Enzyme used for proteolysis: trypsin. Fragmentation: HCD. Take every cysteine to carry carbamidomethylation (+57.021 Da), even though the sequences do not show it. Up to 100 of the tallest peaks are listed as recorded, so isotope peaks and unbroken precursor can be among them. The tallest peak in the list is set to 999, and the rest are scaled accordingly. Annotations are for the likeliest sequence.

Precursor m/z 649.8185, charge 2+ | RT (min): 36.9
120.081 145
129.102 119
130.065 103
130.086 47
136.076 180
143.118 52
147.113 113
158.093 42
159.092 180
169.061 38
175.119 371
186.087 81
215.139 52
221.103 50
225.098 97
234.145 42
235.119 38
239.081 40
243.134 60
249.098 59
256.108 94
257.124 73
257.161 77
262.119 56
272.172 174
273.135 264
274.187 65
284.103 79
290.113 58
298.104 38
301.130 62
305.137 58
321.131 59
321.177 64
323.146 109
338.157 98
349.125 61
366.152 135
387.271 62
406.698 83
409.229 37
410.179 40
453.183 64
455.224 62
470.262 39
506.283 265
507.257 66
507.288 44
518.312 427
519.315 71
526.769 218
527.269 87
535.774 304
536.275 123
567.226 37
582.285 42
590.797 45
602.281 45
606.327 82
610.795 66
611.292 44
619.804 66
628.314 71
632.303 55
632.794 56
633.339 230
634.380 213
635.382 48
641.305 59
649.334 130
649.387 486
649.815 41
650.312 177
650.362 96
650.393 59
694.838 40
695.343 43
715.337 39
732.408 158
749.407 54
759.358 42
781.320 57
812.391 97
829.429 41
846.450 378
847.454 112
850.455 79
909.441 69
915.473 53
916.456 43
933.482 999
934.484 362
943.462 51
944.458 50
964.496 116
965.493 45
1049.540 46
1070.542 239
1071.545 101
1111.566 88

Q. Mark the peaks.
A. [(175.119, "y(1) +R"), (274.187, "y(2) +V"), (387.271, "y(3) +L"), (518.312, "y(4) +M"), (633.339, "y(5) +D"), (732.408, "y(6) +V"), (846.450, "y(7) +N"), (933.482, "y(8) +S"), (1070.542, "y(9) +H"), (535.774, "y(9)++"), (366.152, "b(3) +(+43.01)-GQH"), (453.183, "b(4) +S"), (567.226, "b(5) +N"), (781.320, "b(7) +VD"), (158.093, "y(1)-NH3"), (257.161, "y(2)-NH3"), (829.429, "y(7)-NH3"), (915.473, "y(8)-H2O"), (916.456, "y(8)-NH3"), (526.769, "y(9)-H2O++"), (590.797, "y(10)-H2O++"), (349.125, "b(3)-NH3"), (338.157, "a(3)"), (641.305, "parent-NH3++"), (649.815, "parent++"), (225.098, "internal HS"), (519.315, "y(4) M+1"), (527.269, "y(9)-H2O++ M+1"), (536.275, "y(9)++ M+1"), (847.454, "y(7) M+1"), (934.484, "y(8) M+1"), (1071.545, "y(9) M+1")]

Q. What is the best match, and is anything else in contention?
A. (+43.01)-GQHSNVDMLVR (prob. 99%)

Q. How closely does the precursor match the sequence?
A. The mass error is +2.1 ppm, as the calculated m/z is 649.8171.

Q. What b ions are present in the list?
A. b3, b4, b5 and b7.

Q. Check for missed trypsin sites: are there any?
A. Count: 0.

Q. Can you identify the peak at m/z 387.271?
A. m/z 387.271 corresponds to y(3), i.e. the last 3 residues (LVR), charge 1+.